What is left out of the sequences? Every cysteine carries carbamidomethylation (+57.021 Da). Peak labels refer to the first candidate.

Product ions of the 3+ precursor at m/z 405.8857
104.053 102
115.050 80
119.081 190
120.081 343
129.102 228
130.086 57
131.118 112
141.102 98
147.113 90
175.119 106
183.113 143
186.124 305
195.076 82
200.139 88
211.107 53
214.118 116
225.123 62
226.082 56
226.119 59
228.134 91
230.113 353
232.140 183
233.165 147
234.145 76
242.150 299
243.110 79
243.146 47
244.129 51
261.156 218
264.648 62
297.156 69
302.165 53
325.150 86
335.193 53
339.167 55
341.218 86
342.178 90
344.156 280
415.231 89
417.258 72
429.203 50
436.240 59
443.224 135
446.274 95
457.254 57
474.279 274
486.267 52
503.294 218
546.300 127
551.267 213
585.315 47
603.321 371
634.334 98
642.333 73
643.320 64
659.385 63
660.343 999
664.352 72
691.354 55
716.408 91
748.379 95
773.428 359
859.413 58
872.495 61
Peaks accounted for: {"y1 +R": 175.12, "y2 +G": 232.14, "y3 +K(+114.04)": 474.28, "y4 +E": 603.32, "y4++": 302.17, "y5 +G": 660.34, "y6 +L": 773.43, "y7 +V": 872.50, "b2 +TQ": 230.11, "b3 +N": 344.16, "b4 +V": 443.22, "y3-NH3": 457.25, "y4-H2O": 585.32, "y5-H2O": 642.33, "y5-NH3": 643.32, "a4": 415.23, "QNV internal": 342.18}
Putative peptide: TQNVLGEK(+114.04)GR
How sure: 0.99
PTMs: a diglycine remnant of ubiquitin on K8; Mass error: -1.2 ppm; Cleavages seen: 8 of 9; Measured neutral mass: 1214.635 Da; Order not fixed by the main ion series: T1-Q2

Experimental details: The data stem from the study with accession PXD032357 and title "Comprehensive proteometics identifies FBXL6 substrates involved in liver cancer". organism=Mus musculus. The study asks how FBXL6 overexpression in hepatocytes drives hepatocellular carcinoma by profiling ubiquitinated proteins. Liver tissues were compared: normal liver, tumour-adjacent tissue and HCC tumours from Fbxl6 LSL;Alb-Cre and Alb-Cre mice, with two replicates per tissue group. The sample: material: liver tissue; health: hepatocellular carcinoma. Digestion was done with trypsin. Tandem mass spectra were obtained on Orbitrap Fusion by means of HCD fragmentation.